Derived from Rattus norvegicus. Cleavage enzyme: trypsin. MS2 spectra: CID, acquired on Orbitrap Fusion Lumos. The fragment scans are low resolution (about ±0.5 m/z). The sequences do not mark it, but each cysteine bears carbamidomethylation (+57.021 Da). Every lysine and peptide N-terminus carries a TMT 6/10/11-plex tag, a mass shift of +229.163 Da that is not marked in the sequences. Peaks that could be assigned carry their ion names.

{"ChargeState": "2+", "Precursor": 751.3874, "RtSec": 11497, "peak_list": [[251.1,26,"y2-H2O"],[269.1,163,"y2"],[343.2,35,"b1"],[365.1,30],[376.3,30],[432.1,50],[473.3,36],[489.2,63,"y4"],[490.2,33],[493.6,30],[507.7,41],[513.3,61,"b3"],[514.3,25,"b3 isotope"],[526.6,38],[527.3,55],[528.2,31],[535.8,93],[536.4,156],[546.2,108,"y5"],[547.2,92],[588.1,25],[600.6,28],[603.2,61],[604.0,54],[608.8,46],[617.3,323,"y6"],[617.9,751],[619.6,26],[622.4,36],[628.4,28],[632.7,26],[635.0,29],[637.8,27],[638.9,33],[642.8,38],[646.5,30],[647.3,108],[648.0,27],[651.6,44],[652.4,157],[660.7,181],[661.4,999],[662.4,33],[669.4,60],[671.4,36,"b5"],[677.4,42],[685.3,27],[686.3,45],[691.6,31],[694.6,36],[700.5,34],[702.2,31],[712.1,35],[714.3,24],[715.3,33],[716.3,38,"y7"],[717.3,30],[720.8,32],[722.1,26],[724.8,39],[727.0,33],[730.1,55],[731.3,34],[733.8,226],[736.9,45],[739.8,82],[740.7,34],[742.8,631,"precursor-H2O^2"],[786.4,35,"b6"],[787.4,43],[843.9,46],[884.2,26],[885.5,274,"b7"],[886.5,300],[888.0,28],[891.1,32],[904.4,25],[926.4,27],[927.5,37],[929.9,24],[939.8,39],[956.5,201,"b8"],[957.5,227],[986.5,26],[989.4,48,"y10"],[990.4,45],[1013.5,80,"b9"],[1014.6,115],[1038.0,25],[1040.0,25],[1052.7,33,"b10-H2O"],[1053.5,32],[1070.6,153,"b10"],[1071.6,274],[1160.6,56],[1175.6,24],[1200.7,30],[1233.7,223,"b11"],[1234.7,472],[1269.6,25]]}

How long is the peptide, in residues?
13 residues long.

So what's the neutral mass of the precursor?
With 1.00728 as the proton mass, (m/z − 1.00728) × 2 = 1500.760 Da.

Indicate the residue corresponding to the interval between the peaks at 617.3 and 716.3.
The residue mass of valine (V) is 99.1, which matches the gap of 99.0.

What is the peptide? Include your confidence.
IGLGTDVAGGYSY (confidence 99%)

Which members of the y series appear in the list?
y2, y4, y5, y6, y7 and y10.

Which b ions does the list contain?
b1, b3, b5, b6, b7, b8, b9, b10 and b11.